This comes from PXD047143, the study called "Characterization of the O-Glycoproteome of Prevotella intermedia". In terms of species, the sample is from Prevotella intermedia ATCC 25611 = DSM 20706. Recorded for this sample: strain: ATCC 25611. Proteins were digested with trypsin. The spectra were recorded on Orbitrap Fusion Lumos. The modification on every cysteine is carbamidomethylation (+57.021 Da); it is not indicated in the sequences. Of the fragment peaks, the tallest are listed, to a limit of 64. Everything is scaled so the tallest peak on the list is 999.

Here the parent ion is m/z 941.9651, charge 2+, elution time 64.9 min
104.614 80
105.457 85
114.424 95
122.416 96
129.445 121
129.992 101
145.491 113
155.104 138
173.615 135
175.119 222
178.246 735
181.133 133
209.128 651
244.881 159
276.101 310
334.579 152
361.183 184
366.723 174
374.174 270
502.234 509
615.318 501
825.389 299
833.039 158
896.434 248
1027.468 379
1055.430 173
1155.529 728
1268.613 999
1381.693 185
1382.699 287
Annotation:
- y1 +R, 175.119
- y3 +GE, 361.183
- y7, 825.389
- y8 +A, 896.434
- y9 +M, 1027.468
- y10 +Q, 1155.529
- y11 +I, 1268.613
- y12 +I, 1381.693
- b3 +[Acetyl]-LAM[Oxidation], 374.174
- b4 +Q, 502.234
- b5 +I, 615.318
- b2-H2O, 209.128
- int(M[Oxidation]Q), 276.101
- y12 13C, 1382.699
Peptide: [Acetyl]-LAM[Oxidation]QIIQMAGMYLGER (prob. 0.90)
Theoretical neutral mass: 1881.9151 Da
Mass error: +0.3 ppm
Share of listed intensity explained: 69%
Observed mass: 1881.916 Da
Order not shown by the fragments: L1-M3, G10-L13, G14-E15